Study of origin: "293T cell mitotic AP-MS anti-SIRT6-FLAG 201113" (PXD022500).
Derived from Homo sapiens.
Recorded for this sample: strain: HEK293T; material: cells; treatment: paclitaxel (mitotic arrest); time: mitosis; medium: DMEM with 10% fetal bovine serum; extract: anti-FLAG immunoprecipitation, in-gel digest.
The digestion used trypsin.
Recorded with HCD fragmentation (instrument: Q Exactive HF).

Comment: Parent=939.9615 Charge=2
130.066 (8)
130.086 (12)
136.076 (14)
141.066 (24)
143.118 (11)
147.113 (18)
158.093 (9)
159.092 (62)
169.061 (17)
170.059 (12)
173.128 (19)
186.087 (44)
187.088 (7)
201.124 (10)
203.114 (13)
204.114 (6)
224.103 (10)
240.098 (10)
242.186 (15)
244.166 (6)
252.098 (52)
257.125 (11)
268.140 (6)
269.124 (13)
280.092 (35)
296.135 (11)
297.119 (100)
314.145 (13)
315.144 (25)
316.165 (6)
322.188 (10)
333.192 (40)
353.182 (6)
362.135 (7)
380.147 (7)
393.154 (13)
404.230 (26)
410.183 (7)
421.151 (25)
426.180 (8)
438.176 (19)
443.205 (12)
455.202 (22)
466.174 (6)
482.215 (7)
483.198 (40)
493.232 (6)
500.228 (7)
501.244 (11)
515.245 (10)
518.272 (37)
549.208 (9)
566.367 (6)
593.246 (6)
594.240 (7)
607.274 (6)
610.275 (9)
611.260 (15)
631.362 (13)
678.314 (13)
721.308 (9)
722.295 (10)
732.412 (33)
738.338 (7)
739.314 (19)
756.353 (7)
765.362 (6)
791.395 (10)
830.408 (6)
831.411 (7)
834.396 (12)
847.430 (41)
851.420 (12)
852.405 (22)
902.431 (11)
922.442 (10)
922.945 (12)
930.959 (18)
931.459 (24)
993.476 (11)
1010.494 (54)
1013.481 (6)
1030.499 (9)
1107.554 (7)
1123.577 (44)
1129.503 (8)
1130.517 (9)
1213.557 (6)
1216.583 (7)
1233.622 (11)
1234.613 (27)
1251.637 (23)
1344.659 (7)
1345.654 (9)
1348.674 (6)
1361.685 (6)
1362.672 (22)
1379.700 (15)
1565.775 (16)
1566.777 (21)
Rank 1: (cam)-QQWQQLYDTLNAWK (0.30)
Neutral mass: 1877.908 Da
Ion assignments: 147.113 y1, 333.192 y2, 404.230 y3, 518.272 y4, 631.362 y5, 847.430 y7, 1010.494 y8, 1123.577 y9, 1251.637 y10, 1379.700 y11, 1565.775 y12, 186.087 b1, 314.145 b2, 500.228 b3, 130.086 y1-NH3, 316.165 y2-NH3, 501.244 y4-NH3, 830.408 y7-NH3, 993.476 y8-NH3, 1233.622 y10-H2O, 1234.613 y10-NH3, 1361.685 y11-H2O, 1362.672 y11-NH3, 296.135 b2-H2O, 297.119 b2-NH3, 482.215 b3-H2O, 483.198 b3-NH3, 610.275 b4-H2O, 611.260 b4-NH3, 738.338 b5-H2O, 739.314 b5-NH3, 851.420 b6-H2O, 852.405 b6-NH3, 1129.503 b8-H2O, 158.093 a1, 930.959 parent-H2O^2, 257.125 internal-QQ, 315.144 internal-QW, 362.135 internal-YDT-H2O, 380.147 internal-YDT, 443.205 internal-QWQ, 493.232 internal-LYDT, 136.076 imm(Y), 159.092 imm(W), 931.459 parent-H2O^2 iso1, 1566.777 y12 iso1